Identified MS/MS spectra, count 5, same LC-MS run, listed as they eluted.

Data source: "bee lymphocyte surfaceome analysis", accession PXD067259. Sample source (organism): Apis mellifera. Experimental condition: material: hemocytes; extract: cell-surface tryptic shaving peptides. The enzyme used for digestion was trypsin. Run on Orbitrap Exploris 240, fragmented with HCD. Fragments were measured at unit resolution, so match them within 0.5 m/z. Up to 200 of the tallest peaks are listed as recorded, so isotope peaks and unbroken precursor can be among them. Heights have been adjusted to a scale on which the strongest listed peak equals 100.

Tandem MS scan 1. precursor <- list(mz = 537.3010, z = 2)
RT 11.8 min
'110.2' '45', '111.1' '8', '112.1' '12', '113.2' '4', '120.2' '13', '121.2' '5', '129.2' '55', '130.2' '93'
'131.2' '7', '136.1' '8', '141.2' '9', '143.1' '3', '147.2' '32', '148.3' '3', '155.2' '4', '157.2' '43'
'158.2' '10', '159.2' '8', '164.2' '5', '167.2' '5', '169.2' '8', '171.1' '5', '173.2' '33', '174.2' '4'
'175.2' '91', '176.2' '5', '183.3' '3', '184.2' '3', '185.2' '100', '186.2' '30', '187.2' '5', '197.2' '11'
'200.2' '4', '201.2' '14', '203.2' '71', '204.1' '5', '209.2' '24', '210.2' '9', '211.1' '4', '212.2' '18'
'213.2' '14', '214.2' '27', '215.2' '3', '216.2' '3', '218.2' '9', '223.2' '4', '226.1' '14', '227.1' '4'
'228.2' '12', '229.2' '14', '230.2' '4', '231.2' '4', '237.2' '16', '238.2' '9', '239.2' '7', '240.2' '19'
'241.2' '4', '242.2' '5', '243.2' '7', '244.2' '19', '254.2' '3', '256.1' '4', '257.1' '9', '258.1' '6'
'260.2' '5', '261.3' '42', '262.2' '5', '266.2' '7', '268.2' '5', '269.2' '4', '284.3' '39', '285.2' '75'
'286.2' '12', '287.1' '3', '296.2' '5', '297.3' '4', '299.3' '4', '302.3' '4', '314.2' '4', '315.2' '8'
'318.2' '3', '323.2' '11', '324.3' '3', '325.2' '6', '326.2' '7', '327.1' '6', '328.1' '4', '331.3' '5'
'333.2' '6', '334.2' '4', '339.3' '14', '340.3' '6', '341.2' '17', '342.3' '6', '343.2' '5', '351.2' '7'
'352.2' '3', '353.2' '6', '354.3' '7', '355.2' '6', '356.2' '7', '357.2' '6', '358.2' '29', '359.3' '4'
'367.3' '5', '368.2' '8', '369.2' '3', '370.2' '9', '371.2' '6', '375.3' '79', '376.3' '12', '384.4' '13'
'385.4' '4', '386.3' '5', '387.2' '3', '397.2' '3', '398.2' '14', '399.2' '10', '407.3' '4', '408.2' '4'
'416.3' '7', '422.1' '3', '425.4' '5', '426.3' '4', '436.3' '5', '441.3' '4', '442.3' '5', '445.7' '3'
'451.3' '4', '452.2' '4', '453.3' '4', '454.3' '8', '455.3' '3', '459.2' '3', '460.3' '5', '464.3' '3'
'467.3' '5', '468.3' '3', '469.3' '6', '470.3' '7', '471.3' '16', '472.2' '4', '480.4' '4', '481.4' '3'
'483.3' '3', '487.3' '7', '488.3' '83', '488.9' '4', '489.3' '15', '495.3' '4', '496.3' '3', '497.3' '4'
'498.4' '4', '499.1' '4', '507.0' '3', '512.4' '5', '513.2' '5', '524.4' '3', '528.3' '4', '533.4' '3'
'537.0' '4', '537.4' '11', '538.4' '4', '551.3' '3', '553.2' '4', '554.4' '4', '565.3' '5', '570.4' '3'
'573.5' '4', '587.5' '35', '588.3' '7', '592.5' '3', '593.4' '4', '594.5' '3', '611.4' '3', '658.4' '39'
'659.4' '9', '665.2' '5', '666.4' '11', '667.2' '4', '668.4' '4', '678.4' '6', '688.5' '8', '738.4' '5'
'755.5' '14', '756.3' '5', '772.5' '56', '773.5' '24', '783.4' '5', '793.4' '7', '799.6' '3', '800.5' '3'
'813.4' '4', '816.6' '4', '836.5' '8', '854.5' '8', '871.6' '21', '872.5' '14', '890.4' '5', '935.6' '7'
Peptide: TTVNAVINNK
Probability: 99%
Molecular formula: C45H80N14O16; Calculated mass: 1072.5877 Da; Precursor mass error: -0.2 ppm
Labelled peaks:
  129.2 y1-H2O
  130.2 y1-NH3
  147.2 y1
  175.2 a2
  185.2 b2-H2O
  203.2 b2
  244.2 y2-NH3
  261.3 y2
  284.3 b3-H2O
  302.3 b3
  358.2 y3-NH3
  359.3 y3-NH3 M+1
  375.3 y3
  376.3 y3 M+1
  398.2 b4-H2O
  416.3 b4
  469.3 b5-H2O
  471.3 y4-NH3
  472.2 y4-NH3 M+1
  488.3 y4
  587.5 y5
  588.3 y5 M+1
  658.4 y6
  659.4 y6 M+1
  755.5 y7-NH3
  756.3 y7-NH3 M+1
  772.5 y7
  773.5 y7 M+1
  854.5 y8-NH3
  871.6 y8
  872.5 y8 M+1

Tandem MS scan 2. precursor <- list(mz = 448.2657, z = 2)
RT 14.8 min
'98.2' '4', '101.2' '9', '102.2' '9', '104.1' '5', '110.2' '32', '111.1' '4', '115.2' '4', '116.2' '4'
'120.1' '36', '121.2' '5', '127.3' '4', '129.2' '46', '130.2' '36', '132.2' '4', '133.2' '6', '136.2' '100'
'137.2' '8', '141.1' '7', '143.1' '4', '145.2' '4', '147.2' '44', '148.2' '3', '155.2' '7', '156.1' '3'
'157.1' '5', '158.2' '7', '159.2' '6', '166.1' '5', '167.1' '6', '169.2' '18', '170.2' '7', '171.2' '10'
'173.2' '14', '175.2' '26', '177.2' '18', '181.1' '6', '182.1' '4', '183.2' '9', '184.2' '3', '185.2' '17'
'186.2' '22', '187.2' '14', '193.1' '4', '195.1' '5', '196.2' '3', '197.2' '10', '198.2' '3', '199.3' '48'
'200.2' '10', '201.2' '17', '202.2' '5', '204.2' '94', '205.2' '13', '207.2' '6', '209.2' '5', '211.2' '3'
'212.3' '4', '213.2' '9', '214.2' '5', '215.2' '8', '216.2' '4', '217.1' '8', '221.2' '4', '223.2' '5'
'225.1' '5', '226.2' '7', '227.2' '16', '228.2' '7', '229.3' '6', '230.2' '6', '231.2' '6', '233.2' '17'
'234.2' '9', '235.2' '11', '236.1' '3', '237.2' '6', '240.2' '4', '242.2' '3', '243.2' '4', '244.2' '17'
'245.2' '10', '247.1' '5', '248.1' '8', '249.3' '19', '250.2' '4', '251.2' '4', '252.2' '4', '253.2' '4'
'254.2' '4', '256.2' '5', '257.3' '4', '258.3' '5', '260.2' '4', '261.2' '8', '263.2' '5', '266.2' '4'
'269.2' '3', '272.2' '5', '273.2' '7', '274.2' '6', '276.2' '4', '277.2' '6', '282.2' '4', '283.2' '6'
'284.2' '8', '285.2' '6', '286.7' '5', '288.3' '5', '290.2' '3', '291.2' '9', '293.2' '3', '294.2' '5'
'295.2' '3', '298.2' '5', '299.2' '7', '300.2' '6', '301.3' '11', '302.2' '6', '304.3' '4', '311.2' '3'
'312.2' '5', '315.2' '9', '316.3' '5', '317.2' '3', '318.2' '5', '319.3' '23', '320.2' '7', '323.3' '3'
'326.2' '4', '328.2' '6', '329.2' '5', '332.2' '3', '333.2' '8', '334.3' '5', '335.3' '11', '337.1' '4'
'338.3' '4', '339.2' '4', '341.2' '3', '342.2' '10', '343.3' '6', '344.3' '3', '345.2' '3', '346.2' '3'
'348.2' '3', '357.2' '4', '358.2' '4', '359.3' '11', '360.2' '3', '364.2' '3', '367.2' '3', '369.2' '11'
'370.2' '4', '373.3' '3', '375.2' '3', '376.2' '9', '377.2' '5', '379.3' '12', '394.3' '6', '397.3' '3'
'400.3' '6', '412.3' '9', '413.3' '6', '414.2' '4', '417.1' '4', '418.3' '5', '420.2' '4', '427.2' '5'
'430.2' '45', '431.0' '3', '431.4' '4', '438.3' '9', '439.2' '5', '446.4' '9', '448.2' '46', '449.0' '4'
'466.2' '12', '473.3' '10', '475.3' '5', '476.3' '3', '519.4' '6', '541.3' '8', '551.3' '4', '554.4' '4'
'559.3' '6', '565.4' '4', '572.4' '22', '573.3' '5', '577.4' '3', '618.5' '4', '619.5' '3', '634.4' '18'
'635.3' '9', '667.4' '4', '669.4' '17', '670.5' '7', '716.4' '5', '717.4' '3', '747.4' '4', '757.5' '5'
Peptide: LIPPVGDGK
Probability: 99%
Molecular formula: C41H70N10O12; Calculated mass: 894.5175 Da; Precursor mass error: -0.7 ppm
Labelled peaks:
  129.2 y1-H2O
  147.2 y1
  186.2 y2-H2O
  199.3 a2
  204.2 y2
  227.2 b2
  319.3 y3
  335.3 y7^2
  359.3 y4-NH3
  360.2 y4-NH3 M+1
  376.2 y4
  475.3 y5
  572.4 y6
  573.3 y6 M+1
  669.4 y7
  670.5 y7 M+1

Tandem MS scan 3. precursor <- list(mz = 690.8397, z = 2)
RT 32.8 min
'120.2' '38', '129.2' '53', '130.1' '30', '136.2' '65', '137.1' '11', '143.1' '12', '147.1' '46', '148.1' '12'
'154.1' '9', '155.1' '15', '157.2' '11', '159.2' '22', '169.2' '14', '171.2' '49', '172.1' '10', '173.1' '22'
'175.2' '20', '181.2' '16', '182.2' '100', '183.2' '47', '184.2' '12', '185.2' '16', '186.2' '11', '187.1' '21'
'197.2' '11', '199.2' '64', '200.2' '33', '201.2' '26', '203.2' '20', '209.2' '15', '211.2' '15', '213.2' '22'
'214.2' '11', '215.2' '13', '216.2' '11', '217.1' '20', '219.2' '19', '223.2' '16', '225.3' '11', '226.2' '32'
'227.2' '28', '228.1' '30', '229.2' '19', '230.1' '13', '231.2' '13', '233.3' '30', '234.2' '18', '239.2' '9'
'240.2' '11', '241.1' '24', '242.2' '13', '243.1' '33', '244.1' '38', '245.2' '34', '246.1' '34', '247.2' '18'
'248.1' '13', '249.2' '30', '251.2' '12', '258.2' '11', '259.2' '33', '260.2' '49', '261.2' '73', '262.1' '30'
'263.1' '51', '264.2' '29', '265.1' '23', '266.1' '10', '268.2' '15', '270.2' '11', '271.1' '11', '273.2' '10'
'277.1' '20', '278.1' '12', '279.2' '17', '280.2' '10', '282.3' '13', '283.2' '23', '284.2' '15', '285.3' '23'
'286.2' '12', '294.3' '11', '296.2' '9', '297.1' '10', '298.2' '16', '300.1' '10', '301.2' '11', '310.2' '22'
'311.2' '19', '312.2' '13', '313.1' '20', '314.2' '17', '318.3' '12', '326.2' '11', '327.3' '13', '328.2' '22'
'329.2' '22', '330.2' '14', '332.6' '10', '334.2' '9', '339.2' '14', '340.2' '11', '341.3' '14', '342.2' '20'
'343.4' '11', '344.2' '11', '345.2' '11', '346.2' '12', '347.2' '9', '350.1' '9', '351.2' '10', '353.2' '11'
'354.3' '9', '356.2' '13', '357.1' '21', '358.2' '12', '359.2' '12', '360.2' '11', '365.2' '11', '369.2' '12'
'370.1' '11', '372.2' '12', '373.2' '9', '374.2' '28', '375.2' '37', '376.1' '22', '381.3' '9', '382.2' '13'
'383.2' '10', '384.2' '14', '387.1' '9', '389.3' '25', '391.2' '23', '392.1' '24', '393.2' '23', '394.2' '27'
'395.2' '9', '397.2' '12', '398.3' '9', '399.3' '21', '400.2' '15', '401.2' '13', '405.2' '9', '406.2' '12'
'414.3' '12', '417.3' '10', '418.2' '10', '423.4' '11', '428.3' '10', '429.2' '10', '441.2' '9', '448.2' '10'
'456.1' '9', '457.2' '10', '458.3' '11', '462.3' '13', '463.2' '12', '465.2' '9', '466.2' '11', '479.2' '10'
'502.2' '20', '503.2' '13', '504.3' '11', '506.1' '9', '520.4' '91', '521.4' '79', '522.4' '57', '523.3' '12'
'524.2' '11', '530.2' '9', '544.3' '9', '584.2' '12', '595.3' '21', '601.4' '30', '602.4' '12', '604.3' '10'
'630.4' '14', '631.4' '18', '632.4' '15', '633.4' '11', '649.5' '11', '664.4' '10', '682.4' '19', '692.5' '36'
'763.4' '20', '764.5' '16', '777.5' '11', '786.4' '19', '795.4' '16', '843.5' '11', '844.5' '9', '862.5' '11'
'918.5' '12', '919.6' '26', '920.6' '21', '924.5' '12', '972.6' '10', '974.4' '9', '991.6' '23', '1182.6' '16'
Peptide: DM[Oxidation]EAGVLEPYLK
Probability: 90%
Molecular formula: C61H97N13O21S; Calculated mass: 1379.6643 Da; Precursor mass error: +0.4 ppm
Labelled peaks:
  129.2 y1-H2O
  136.2 Imm-Y
  147.1 y1
  260.2 y2
  263.1 b2
  392.1 b3
  502.2 b5-H2O
  520.4 y4
  918.5 y8

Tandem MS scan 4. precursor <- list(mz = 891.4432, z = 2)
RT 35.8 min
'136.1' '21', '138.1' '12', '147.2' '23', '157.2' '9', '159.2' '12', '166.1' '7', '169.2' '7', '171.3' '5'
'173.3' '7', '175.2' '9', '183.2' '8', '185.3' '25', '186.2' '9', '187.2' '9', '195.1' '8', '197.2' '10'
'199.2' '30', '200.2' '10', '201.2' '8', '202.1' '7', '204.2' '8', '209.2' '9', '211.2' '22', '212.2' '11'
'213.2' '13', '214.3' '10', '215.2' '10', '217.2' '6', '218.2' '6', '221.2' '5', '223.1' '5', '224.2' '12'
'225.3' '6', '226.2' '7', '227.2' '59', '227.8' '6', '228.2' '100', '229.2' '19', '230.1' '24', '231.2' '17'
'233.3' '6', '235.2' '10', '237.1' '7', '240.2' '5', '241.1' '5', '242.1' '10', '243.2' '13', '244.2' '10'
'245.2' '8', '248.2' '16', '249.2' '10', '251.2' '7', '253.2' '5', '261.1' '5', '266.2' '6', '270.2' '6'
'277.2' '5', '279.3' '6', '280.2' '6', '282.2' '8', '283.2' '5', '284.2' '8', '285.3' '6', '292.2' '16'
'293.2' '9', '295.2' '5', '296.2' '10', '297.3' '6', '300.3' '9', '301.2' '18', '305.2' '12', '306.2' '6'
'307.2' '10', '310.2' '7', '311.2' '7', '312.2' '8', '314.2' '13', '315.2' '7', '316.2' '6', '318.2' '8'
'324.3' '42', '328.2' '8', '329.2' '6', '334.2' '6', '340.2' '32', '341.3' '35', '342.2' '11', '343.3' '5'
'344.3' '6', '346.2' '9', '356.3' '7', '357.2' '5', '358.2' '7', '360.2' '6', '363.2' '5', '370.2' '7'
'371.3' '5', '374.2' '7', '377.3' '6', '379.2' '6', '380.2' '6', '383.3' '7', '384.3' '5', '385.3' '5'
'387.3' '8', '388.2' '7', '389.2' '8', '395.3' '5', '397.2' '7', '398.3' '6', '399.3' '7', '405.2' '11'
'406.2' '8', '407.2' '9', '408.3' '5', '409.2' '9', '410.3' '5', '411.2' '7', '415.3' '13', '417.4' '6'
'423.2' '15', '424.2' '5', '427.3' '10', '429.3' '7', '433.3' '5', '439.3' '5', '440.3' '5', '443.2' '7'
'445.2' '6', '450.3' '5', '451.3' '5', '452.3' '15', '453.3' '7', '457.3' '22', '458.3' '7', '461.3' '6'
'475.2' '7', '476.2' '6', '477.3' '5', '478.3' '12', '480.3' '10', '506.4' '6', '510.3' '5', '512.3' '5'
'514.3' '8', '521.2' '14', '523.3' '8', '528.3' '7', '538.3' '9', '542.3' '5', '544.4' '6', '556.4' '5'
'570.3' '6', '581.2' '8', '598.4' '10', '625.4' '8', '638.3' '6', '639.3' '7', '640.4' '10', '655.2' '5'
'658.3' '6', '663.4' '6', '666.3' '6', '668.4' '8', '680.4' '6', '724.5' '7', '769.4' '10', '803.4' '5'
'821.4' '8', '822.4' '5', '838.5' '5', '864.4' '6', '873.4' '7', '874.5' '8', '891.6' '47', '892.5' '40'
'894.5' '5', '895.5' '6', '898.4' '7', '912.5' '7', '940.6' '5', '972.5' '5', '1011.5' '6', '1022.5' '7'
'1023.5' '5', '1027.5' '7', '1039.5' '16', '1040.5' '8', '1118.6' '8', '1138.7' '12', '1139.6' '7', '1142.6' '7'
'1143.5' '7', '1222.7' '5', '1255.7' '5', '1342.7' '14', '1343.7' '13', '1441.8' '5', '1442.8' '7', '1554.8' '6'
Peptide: VQIVSLDEETSEFSAK
Probability: 99%
Molecular formula: C77H124N18O30; Calculated mass: 1780.8731 Da; Precursor mass error: -0.7 ppm
Labelled peaks:
  147.2 y1
  211.2 b2-NH3
  218.2 y2
  228.2 b2
  305.2 y3
  324.3 b3-NH3
  341.3 b3
  423.2 b4-NH3
  424.2 b4-NH3 M+1
  440.3 b4
  452.3 y4
  510.3 b5-NH3
  514.3 y9^2
  581.2 y5
  640.4 b6
  668.4 y6
  769.4 y7
  898.4 y8
  1027.5 y9
  1142.6 y10
  1255.7 y11
  1342.7 y12
  1343.7 y12 M+1
  1441.8 y13
  1554.8 y14

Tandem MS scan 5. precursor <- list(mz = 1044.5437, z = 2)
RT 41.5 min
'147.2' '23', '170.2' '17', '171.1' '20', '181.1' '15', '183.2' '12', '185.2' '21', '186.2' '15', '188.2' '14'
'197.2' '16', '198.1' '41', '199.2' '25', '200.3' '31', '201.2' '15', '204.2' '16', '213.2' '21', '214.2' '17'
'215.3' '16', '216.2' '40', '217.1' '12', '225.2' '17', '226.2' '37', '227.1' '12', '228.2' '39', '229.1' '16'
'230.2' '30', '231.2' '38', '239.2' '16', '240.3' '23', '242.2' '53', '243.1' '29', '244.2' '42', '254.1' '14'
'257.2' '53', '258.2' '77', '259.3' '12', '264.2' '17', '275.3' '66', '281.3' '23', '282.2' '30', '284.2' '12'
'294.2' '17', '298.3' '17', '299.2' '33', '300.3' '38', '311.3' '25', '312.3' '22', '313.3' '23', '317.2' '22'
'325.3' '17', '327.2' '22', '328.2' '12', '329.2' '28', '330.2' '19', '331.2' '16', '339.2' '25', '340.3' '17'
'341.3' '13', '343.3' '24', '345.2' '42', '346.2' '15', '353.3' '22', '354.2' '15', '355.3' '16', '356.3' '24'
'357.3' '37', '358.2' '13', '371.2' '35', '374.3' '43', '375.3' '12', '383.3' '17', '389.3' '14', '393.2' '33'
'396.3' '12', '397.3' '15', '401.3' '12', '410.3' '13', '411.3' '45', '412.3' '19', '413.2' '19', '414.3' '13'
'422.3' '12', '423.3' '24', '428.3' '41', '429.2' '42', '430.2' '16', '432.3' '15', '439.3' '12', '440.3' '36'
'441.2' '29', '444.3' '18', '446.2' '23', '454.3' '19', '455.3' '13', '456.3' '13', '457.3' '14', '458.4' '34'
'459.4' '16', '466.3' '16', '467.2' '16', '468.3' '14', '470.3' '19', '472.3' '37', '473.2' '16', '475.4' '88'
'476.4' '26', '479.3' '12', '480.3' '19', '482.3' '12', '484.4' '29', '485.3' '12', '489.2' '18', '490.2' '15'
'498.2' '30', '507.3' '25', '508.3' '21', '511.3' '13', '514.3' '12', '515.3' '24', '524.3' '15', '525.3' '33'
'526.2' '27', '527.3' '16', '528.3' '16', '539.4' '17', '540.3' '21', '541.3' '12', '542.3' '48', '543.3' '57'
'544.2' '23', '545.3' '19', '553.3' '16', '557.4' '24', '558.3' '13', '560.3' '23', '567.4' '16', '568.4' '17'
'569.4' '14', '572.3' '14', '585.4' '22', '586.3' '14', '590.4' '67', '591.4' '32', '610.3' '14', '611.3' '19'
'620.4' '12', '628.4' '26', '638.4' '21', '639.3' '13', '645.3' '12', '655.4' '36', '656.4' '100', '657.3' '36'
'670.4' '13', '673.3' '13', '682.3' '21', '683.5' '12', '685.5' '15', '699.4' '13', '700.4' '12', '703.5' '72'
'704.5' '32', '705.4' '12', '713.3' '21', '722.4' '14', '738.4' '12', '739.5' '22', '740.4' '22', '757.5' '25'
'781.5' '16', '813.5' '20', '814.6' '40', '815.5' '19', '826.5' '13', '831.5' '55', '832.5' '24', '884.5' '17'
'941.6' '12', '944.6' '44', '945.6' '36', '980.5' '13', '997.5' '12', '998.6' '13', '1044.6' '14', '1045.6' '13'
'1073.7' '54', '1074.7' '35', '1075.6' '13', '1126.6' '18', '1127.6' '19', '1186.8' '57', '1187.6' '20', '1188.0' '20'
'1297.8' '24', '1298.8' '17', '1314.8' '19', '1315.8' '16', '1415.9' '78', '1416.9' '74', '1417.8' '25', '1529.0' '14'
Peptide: QSTENITQLEIQLDTVQK
Probability: 99%
Molecular formula: C88H150N24O34; Calculated mass: 2087.0746 Da; Precursor mass error: -0.9 ppm
Labelled peaks:
  147.2 y1
  188.2 a2
  198.1 b2-H2O
  216.2 b2
  257.2 y2-H2O
  275.3 y2
  299.2 b3-H2O
  317.2 b3
  374.3 y3
  375.3 y3 M+1
  428.3 b4-H2O
  446.2 b4
  457.3 y4-H2O
  475.4 y4
  476.4 y4 M+1
  542.3 b5-H2O
  543.3 b5-NH3
  544.2 b5-NH3 M+1
  560.3 b5
  590.4 y5
  591.4 y5 M+1
  655.4 b6-H2O
  656.4 b6-NH3
  657.3 b6-NH3 M+1
  673.3 b6
  685.5 y6-H2O
  703.5 y6
  704.5 y6 M+1
  757.5 b7-NH3
  831.5 y7
  832.5 y7 M+1
  884.5 b8-H2O
  944.6 y8
  997.5 b9-H2O
  998.6 b9-NH3
  1073.7 y9
  1074.7 y9 M+1
  1126.6 b10-H2O
  1127.6 b10-NH3
  1186.8 y10
  1297.8 y11-NH3
  1298.8 y11-NH3 M+1
  1314.8 y11
  1315.8 y11 M+1
  1415.9 y12
  1416.9 y12 M+1
  1529.0 y13